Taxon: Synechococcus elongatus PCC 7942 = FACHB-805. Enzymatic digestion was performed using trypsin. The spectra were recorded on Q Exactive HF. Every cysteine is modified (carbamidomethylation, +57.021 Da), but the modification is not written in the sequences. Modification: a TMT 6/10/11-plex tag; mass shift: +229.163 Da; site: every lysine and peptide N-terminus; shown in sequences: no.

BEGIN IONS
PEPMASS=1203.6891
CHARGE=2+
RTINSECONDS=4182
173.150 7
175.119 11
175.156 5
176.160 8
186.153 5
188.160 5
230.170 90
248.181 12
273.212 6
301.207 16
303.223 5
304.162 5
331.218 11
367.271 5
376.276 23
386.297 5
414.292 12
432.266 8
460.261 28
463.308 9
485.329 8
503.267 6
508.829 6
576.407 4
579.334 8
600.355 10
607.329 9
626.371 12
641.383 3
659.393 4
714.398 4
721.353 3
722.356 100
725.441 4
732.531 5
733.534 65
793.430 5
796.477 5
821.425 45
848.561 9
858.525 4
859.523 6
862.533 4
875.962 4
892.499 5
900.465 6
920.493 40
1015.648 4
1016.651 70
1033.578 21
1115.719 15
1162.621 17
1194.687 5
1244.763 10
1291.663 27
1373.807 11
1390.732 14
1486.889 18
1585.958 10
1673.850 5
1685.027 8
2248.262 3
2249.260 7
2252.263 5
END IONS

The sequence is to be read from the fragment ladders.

The precursor sits at m/z 1203.6891 with charge 2+, so the neutral mass is 2405.364 Da.

The y-ion series, read from the C-terminus, with a start of 19.018 (water plus a proton):
y1 376.276: +357.258 = K(+229.16)
y2 733.534: +357.258 = K(+229.16)
y3 848.561: +115.027 = D
y5 1016.651: +168.090 = maybe A + P; order not shown
y6 1115.719: +99.068 = V
y7 1244.763: +129.044 = E
y8 1373.807: +129.044 = E
y9 1486.889: +113.082 = L/I
y10 1585.958: +99.069 = V
y11 1685.027: +99.069 = V
Last y ion to whole peptide (MH+): 721.34 = an unread stretch

b ladder from the N-terminus, baseline proton = 1.007:
b1 331.218: +330.211 = T with the terminal +229.16
b2 460.261: +129.043 = E
b3 607.329: +147.068 = F
b4 722.356: +115.027 = D
b5 821.425: +99.069 = V
b6 920.493: +99.068 = V
b7 1033.578: +113.085 = L/I
b8 1162.621: +129.043 = E
b9 1291.663: +129.042 = E
b10 1390.732: +99.069 = V
b(n) 1673.850: +283.118 = maybe P + W; order not shown
Mass difference, last b ion to MH+ minus H2O: 714.51 = possibly K(+229.16) + K(+229.16)

These steps get as far as TEFDVVLEEV[168.090 Da]DKK, leaving the gaps open. L = Leu or Ile.

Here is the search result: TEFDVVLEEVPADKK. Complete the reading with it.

PA accounts for the 168.090 gap (calc. 168.090).
Whole peptide: calculated 2405.366 Da, measured 2405.364.

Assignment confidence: 99%
Ion assignments: 722.356 is b4; 230.170 is cleaved tag; 1016.651 is y5; 733.534 is y2; 821.425 is b5; 920.493 is b6; 460.261 is b2; 1291.663 is b9; 376.276 is y1; 1033.578 is b7; 1486.889 is y9; 1162.621 is b8; 1115.719 is y6; 1390.732 is b10; 331.218 is b1; 1373.807 is y8; 1585.958 is y10; 1244.763 is y7; 607.329 is b3; 848.561 is y3; 579.334 is a3; 1685.027 is y11; 432.266 is a2; 793.430 is a5; 892.499 is a6; 303.223 is a1; 1673.850 is b13; 1194.687 is precursor-H2O++; 641.383 is PADK internal